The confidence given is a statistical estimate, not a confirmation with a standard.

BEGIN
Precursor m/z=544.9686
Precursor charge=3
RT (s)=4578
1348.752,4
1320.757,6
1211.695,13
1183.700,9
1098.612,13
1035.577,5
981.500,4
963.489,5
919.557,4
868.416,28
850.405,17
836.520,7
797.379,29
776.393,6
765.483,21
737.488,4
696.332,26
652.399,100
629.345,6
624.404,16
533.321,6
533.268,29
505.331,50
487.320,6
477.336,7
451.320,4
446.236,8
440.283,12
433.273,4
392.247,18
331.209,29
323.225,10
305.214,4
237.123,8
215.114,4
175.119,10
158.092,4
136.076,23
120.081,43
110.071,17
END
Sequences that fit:
1) (+304.21)-SLFIATYSDVGR (high, 99%)
Elemental formula: C68[13C]7H118N16[15N]2O22
Explained intensity: 80%
Cleavages seen: 10 of 11
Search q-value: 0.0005
Species: Rattus norvegicus
Order not shown by the fragments: V10-G11
Marked peaks: 120.081 immonium F, 136.076 immonium Y, 158.092 y_1-NH3, 175.119 y_1, 215.114 y_2-NH3, 305.214 tag ion, 331.209 y_3, 392.247 b_1, 446.236 y_4, 477.336 a_2, 487.320 b_2-H2O, 505.331 b_2, 533.268 y_5, 624.404 a_3, 652.399 b_3, 696.332 y_6, 737.488 a_4, 765.483 b_4, 797.379 y_7, 836.520 b_5, 850.405 y_8-H2O, 868.416 y_8, 919.557 b_6-H2O, 963.489 y_9-H2O, 981.500 y_9

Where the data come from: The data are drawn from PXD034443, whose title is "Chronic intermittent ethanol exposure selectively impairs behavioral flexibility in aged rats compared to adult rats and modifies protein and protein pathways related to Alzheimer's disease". Taxon: Rattus norvegicus. Protein digestion was performed with trypsin. Recorded on Q Exactive HF.